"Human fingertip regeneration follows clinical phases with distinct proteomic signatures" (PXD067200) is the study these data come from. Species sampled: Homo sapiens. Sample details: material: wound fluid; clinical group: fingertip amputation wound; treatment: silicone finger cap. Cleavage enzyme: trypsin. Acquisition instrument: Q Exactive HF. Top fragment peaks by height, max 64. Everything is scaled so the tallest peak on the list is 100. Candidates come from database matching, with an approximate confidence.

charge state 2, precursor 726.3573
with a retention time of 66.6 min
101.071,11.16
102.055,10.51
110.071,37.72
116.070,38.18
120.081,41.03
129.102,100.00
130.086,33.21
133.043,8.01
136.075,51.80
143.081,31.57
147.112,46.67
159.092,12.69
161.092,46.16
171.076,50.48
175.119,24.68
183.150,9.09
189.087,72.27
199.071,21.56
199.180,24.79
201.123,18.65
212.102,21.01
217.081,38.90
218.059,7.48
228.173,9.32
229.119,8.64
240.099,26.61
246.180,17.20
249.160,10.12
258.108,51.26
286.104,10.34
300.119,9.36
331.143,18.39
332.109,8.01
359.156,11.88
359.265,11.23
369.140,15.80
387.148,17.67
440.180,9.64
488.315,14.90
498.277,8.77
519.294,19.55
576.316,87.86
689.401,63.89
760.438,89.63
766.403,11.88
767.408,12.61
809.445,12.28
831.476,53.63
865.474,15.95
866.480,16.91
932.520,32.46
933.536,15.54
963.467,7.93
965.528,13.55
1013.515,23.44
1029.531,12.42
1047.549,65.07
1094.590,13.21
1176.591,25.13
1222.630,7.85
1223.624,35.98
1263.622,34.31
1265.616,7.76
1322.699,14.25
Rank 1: STSES(fo)TAALGC(cam)LVK
Confidence: strong, 90%
PTMs: formylation on S5 and carbamidomethylation on C11
Monoisotopic mass: 1450.6974 Da
Mass error: +1.8 ppm
Explained intensity: 64%
Order taken from the database: S1-T2
Peak assignments:
101.071,11.16 unassigned
102.055,10.51 E immonium
110.071,37.72 unassigned
116.070,38.18 unassigned
120.081,41.03 unassigned
129.102,100.00 y1-H2O
130.086,33.21 y1-NH3
133.043,8.01 C(cam) immonium
136.075,51.80 unassigned
143.081,31.57 int AA
147.112,46.67 y1
159.092,12.69 unassigned
161.092,46.16 a2
171.076,50.48 b2-H2O
175.119,24.68 unassigned
183.150,9.09 unassigned
189.087,72.27 b2
199.071,21.56 int SE-H2O
199.180,24.79 unassigned
201.123,18.65 unassigned
212.102,21.01 unassigned
217.081,38.90 int SE
218.059,7.48 int GC(cam)
228.173,9.32 y2-H2O
229.119,8.64 unassigned
240.099,26.61 unassigned
246.180,17.20 y2
249.160,10.12 unassigned
258.108,51.26 b3-H2O
286.104,10.34 unassigned
300.119,9.36 unassigned
331.143,18.39 int LGC(cam)
332.109,8.01 int SES(fo)
359.156,11.88 int S(fo)TAA
359.265,11.23 y3
369.140,15.80 unassigned
387.148,17.67 b4-H2O
440.180,9.64 unassigned
488.315,14.90 unassigned
498.277,8.77 unassigned
519.294,19.55 y4
576.316,87.86 y5
689.401,63.89 y6
760.438,89.63 y7
766.403,11.88 unassigned
767.408,12.61 unassigned
809.445,12.28 unassigned
831.476,53.63 y8
865.474,15.95 unassigned
866.480,16.91 unassigned
932.520,32.46 y9
933.536,15.54 unassigned
963.467,7.93 unassigned
965.528,13.55 unassigned
1013.515,23.44 unassigned
1029.531,12.42 y10-H2O
1047.549,65.07 y10
1094.590,13.21 unassigned
1176.591,25.13 y11
1222.630,7.85 unassigned
1223.624,35.98 unassigned
1263.622,34.31 y12
1265.616,7.76 unassigned
1322.699,14.25 unassigned